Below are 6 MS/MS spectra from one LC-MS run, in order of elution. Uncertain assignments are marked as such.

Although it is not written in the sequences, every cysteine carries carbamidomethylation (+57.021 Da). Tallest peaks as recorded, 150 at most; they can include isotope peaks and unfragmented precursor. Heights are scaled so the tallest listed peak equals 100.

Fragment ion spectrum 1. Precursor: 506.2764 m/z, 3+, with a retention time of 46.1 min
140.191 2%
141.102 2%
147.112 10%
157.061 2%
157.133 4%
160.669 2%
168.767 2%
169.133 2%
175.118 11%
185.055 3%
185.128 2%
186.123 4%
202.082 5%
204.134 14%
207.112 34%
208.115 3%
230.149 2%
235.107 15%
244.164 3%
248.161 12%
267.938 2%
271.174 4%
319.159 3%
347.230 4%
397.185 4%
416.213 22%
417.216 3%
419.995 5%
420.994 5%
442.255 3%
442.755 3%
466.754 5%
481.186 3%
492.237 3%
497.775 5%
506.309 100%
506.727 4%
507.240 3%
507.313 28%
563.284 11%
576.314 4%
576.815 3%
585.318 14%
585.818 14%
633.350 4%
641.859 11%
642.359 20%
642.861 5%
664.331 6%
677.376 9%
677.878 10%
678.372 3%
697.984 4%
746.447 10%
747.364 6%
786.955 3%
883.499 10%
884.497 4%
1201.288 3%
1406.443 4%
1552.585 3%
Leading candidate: no peptide assigned

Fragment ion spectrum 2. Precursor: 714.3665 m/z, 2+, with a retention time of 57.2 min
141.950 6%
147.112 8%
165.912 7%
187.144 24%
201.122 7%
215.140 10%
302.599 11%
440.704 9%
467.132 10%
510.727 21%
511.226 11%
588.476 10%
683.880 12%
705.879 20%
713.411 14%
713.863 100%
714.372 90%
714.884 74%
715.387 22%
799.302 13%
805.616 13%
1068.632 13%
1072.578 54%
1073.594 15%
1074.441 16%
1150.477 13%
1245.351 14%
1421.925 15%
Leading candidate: no confident match

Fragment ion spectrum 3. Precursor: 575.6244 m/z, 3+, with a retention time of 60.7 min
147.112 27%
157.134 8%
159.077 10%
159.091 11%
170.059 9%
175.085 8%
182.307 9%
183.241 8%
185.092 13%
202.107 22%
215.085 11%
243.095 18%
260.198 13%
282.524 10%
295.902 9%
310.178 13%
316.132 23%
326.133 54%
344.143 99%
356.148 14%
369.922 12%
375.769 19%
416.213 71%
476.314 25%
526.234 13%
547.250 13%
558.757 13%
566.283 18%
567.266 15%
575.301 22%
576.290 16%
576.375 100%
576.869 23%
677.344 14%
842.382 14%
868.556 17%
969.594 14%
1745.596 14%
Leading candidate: unknown

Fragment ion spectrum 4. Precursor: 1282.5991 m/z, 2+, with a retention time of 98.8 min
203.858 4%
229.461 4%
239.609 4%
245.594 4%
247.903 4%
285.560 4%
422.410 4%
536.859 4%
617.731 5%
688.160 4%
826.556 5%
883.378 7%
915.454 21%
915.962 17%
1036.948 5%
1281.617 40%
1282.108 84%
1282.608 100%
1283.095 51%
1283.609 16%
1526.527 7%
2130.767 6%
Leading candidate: none found

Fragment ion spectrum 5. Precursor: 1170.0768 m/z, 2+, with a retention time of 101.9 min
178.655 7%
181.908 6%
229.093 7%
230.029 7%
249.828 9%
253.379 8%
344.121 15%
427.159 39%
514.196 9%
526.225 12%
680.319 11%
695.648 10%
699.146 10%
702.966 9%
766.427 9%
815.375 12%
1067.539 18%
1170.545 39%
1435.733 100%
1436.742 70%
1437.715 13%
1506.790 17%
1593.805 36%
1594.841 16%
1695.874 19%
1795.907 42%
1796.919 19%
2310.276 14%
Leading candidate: unassigned

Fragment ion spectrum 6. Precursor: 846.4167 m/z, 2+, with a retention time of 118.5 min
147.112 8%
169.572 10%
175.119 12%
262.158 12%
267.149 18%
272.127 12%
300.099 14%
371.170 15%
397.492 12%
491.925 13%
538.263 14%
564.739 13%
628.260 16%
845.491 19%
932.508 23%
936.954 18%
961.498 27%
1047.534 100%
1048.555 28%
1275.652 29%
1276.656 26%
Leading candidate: unassigned

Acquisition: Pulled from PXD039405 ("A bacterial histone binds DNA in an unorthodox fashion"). Sample details: organism: Bdellovibrio bacteriovorus; material: cells; extract: whole cell extract; method: Q Exactive, HCD, 120 min gradient. The proteins had been digested by trypsin. These are HCD spectra.